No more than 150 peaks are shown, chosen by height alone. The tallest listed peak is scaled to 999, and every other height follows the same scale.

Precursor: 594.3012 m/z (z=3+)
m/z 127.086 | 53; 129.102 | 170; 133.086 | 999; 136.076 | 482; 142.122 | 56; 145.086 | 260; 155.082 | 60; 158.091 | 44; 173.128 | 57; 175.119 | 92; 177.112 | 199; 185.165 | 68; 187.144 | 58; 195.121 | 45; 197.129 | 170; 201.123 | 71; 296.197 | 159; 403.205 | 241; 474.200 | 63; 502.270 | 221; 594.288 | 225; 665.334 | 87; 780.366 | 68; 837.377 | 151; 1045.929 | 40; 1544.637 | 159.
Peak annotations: 175.12 is y1 +R | 145.09 is y2 2+ +N | 403.21 is y3 +N | 502.27 is y4 +V | 665.33 is y5 +Y | 780.37 is y6 +D | 837.38 is y7 +G | 158.09 is y1-NH3 | 197.13 is b2-H2O | 296.20 is b3-H2O | 187.14 is a2 | 127.09 is PG-CO internal | 155.08 is PG internal | 173.13 is TV-CO internal | 201.12 is TV internal | 474.20 is PGFGD internal | 136.08 is immonium Y
Putative IDs:
  LTVIDTPGFGDYVNNR: 90%
Precursor error: +1.5 ppm; Share of listed intensity explained: 54%; Organism: Sordaria macrospora; Measured neutral mass: 1779.882 Da

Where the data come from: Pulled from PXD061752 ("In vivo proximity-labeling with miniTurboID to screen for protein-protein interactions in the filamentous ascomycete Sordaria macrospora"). The sample analysed here came from Sordaria macrospora. Proximity labeling (BioID) with a smaller miniTurboID biotin ligase was tested in the filamentous fungus Sordaria macrospora, using the STRIPAK interactor SCI1 as bait. Strains expressing SCI1-TurboID, SCI1-miniTurboID (complementing a sci1 deletion) or free TurboID (control) were grown in three biological replicates, and biotinylated proteins were enriched and identified by label-free LC-MS. Sample details: material: mycelium, biotin affinity-enriched proteins; medium: Biomalt maize medium. Digestion enzyme: trypsin. The mass spectrometer used for acquisition was Q Exactive HF. Where isotope peaks gave a fragment's charge, it was converted to its singly charged m/z.